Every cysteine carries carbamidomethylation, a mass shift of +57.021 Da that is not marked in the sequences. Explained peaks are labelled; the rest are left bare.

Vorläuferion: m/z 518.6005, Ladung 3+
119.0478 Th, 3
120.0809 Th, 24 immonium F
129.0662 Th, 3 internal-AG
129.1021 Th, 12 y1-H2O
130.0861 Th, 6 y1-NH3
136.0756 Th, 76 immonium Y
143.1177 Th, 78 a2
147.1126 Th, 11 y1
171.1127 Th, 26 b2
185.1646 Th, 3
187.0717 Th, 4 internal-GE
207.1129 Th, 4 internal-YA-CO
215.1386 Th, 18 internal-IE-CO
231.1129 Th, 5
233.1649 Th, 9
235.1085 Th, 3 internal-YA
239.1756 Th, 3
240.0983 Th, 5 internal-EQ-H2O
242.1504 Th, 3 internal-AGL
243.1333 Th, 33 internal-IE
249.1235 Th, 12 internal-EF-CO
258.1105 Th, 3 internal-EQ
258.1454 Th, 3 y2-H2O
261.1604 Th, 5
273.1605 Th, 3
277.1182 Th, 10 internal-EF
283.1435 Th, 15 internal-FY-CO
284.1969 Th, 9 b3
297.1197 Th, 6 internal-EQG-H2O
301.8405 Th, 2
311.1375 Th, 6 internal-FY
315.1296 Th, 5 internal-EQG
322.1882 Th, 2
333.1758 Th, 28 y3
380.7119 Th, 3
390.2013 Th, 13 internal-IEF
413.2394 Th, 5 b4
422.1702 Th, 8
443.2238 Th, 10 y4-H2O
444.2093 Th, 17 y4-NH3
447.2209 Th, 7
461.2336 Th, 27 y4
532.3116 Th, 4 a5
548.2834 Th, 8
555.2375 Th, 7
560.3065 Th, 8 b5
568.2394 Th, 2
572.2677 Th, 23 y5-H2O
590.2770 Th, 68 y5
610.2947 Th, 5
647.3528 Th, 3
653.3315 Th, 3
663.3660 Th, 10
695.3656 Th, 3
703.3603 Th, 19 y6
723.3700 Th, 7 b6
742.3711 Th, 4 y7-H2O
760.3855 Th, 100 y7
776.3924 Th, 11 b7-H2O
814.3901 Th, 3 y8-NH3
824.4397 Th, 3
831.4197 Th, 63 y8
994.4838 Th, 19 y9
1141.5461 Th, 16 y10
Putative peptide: GLIEFYAGLEQGEK [99%]
Elemental formula: C71H108N16O23
Mass error: +1.5 ppm
Explained intensity: 89%
Cleavages seen: 11 of 13
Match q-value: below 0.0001
Source protein: NAD(P)-binding protein (SMACR_03815, A0A8S8ZHM1)
Protein positions: 123-136
Stretches of unproven order: G1-L2, G12-E13

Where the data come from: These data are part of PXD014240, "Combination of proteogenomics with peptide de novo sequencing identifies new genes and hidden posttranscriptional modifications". Sample: Sordaria macrospora. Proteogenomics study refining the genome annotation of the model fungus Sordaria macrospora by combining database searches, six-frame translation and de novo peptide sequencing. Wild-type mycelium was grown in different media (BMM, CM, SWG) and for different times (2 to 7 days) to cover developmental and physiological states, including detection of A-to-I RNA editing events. Sample conditions: strain: R19027 (wild type); genotype: wild type; genome: PRJNA391581; material: mycelium; time: 7 days; medium: BMM liquid medium; method: trypsin digestion, pH 8. Protein cleavage by trypsin.